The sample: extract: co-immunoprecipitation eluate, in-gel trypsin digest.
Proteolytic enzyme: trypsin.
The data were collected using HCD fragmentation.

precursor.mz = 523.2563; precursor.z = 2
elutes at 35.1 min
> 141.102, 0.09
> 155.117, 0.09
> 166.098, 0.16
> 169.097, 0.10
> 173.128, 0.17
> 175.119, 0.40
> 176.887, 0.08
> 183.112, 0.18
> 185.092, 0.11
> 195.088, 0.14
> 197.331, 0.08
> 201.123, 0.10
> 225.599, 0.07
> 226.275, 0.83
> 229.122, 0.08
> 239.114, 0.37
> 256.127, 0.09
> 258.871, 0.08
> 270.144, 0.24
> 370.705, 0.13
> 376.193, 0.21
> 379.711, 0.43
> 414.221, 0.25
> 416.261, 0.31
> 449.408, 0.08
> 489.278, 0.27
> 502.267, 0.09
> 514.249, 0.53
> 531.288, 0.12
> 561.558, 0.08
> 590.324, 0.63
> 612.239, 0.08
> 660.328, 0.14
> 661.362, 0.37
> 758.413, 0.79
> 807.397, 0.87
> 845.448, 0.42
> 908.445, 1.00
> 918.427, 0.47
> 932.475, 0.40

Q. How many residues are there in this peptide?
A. A total of 8 residues.

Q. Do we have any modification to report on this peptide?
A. None.

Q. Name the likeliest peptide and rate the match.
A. HTFEDQLR (very high, 99%)

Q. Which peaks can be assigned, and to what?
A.
* 175.119 = y1
* 416.261 = y3
* 531.288 = y4
* 660.328 = y5
* 807.397 = y6
* 908.445 = y7
* 239.114 = b2
* 612.239 = b5-H2O
* 514.249 = parent-H2O++

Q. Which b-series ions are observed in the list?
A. b2.

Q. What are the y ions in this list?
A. y1, y3, y4, y5, y6 and y7.

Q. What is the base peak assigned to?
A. Ion y7 is the peak at m/z 908.445: the last 7 residues (TFEDQLR), charge 1+.

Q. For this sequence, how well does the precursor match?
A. The calculated m/z is 523.2567, so the error is -0.8 ppm.